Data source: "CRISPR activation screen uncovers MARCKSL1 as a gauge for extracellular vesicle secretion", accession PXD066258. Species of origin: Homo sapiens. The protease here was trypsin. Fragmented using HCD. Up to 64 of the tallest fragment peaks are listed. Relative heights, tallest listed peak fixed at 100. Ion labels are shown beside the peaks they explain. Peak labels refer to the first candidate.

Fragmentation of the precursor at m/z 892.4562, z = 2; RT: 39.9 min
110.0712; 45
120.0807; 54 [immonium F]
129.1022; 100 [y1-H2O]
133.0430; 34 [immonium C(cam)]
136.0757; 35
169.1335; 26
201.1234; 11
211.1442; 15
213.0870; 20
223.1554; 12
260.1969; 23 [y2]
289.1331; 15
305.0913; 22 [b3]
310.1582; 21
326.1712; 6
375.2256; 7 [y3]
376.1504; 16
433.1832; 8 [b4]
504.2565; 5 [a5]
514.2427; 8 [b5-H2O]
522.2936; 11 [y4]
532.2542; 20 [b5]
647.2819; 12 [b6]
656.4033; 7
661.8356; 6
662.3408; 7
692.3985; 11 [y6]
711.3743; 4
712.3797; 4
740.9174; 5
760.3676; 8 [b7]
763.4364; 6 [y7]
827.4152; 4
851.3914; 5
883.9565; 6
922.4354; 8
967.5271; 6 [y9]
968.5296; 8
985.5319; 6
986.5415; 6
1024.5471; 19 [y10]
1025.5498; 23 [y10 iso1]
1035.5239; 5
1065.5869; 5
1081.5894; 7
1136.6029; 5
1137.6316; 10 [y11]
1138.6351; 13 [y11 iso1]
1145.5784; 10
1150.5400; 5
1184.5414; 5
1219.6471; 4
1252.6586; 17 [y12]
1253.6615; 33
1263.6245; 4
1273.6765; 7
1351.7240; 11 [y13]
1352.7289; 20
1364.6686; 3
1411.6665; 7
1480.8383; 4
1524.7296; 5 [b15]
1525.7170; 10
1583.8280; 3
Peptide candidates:
#1 SGC(+57.02)KVDLGGFAGLFDLK (0.99)
Mods: carbamidomethylation on C3; Intensity explained: 50%; Backbone bonds with an ion: 11 of 16; Protein match: Trifunctional purine biosynthetic protein adenosine-3 (GART, P22102); Taxon: Homo sapiens; Observed mass: 1782.898 Da; Order not fixed by the main ion series: S1-C3, G9-F10, G12-L13, L16-K17